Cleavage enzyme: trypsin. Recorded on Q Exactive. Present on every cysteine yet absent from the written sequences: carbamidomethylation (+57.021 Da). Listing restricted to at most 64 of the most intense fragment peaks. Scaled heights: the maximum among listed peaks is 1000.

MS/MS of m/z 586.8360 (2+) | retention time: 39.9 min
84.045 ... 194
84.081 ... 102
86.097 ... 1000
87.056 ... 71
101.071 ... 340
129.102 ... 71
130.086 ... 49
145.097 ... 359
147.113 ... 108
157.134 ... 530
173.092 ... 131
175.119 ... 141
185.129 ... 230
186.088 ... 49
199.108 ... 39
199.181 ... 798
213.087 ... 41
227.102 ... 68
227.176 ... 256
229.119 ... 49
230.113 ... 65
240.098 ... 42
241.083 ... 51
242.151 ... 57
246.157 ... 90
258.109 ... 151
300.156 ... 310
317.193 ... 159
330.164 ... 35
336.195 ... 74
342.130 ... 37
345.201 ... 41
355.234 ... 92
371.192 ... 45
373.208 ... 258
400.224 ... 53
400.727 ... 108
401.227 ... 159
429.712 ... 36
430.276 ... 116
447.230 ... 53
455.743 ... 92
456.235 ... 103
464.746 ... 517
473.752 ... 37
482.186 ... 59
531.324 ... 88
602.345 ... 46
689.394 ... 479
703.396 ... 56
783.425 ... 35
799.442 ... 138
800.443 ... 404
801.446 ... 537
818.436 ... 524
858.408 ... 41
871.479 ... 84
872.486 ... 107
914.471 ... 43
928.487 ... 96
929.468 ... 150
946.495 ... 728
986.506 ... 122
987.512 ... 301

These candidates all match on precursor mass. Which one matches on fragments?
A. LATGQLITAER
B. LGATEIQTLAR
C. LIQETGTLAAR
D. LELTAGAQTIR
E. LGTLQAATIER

Option C. The counts of b and y ions that match are 2 for A, 3 for B, 12 for C, 1 for D and 1 for E.

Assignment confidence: 0.99
Peak annotations: 175.119 = y_1, 246.157 = y_2, 317.193 = y_3, 430.276 = y_4, 531.324 = y_5, 689.394 = y_7, 345.201 = y_7^2+, 818.436 = y_8, 946.495 = y_9, 473.752 = y_9^2+, 227.176 = b_2, 355.234 = b_3, 336.195 = y_7-H2O^2+, 928.487 = y_9-H2O, 929.468 = y_9-NH3, 464.746 = y_9-H2O^2+, 199.181 = a_2, 157.134 = internal LA-CO, 185.129 = internal LA, 230.113 = internal QE-CO, 240.098 = internal QE-H2O, 242.151 = internal IQ, 258.109 = internal QE, 371.192 = internal IQE, 373.208 = internal TGTL, 84.045 = immonium E-H2O, 86.097 = immonium L/I, 101.071 = immonium Q